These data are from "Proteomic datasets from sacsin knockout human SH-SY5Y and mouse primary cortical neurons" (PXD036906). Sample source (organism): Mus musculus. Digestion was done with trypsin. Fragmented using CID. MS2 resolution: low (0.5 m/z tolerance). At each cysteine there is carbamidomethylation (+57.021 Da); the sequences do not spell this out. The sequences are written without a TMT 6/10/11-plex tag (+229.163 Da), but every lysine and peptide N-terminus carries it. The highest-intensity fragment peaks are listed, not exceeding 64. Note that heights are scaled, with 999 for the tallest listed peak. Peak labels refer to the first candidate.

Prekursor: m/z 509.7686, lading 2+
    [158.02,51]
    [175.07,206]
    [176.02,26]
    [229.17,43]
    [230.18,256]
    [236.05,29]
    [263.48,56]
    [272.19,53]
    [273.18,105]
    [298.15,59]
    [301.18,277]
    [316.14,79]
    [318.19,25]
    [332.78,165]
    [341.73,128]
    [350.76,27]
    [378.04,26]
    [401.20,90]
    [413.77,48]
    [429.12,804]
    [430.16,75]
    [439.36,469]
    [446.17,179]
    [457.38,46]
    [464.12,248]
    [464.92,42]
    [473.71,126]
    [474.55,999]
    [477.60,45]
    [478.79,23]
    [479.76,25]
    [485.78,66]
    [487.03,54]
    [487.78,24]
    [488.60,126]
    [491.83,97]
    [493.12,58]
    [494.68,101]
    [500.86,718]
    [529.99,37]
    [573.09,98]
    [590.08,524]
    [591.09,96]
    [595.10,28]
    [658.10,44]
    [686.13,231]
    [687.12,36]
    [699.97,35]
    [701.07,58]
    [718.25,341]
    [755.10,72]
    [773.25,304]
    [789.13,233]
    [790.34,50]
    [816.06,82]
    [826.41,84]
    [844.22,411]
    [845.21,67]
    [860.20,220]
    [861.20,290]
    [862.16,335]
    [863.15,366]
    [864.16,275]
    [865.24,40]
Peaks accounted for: y1 +R at 175.07; y4 +CSA at 493.12; y5 +P at 590.08; y6 +Q at 718.25; b1 +A at 301.18; b2 +Q at 429.12; b4 +PC at 686.13; b5 +S at 773.25; b6 +A at 844.22; y1-NH3 at 158.02; y5-NH3 at 573.09; b5-H2O at 755.10; b6-H2O at 826.41; a1 at 273.18; a2 at 401.20; p-H2O(2+) at 500.86; b2 isotope at 430.16; y5 isotope at 591.09; b4 isotope at 687.12; b6 isotope at 845.21
Candidate: AQPCSAR (prob. 0.99)
Mods: only the fixed ones | Error: -0.2 ppm | From protein: Chondroitin sulfate synthase 2 (Chpf, Q6IQX7) | Position in protein: 732-738 | Taxon: Mus musculus | Order taken from the database: none